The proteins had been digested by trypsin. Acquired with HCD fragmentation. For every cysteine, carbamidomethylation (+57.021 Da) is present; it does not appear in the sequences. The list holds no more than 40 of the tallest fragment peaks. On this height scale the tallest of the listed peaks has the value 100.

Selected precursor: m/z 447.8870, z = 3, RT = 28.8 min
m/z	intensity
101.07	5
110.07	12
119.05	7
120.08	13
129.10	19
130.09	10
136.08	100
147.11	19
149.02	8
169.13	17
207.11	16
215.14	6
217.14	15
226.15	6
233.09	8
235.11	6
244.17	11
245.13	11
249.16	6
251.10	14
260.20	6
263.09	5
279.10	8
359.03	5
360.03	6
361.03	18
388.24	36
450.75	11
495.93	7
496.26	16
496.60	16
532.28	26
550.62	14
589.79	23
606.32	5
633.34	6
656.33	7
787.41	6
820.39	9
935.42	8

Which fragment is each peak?
m/z 129.10: y1-H2O+
m/z 130.09: y1-NH3+
m/z 136.08: imm(Y)
m/z 147.11: y1+
m/z 226.15: y2-H2O+
m/z 244.17: y2+
m/z 251.10: a2+
m/z 279.10: b2+
m/z 450.75: y8++
m/z 532.28: y9++
m/z 589.79: y10++
m/z 787.41: y7+

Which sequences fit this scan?
YDYISRGENPK 0.99